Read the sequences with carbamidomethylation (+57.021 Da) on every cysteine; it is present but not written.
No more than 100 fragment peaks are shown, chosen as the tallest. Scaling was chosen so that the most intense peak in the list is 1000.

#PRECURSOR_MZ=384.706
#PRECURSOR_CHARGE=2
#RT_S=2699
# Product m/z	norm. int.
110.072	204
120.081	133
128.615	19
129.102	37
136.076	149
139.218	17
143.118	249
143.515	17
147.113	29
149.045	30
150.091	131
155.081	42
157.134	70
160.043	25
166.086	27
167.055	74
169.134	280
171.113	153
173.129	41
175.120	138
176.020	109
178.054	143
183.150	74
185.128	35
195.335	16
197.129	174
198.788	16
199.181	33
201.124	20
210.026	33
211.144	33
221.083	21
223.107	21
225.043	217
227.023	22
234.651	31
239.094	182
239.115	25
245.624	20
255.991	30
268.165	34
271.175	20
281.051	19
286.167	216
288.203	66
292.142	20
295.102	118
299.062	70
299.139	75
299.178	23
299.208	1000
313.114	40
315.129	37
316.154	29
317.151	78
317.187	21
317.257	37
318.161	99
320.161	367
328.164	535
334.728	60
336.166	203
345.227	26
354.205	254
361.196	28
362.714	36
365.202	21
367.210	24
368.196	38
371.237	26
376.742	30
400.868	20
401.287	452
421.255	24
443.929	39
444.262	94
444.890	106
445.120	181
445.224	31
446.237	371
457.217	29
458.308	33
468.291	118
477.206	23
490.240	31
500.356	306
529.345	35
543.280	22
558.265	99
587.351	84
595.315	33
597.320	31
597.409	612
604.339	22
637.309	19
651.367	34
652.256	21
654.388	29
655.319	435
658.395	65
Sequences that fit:
1. LPTHPGF	very strong
Molecular formula: C37H53N9O9; Theoretical neutral mass: 767.3966 Da; Backbone bonds with an ion: 6 of 6; Neutral mass: 767.397 Da; Termini: one end was not made by the enzyme; Residues whose order the peaks leave open: none
Ion assignments:
y1 +F	166.086
y2 +G	223.107
y3 +P	320.161
y4 +H	457.217
y5 +T	558.265
y6 +P	655.319
y6++	328.164
b2 +LP	211.144
y6-H2O	637.309
a2	183.150
imm(H)	110.072
imm(F)	120.081

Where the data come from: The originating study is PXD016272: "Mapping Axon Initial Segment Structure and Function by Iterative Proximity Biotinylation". Sample origin: Rattus norvegicus. Experimental condition: strain: Sprague-Dawley; material: primary hippocampal neurons; extract: streptavidin pull-down of biotinylated proteins. Digestion enzyme: trypsin. Fragmentation method: HCD.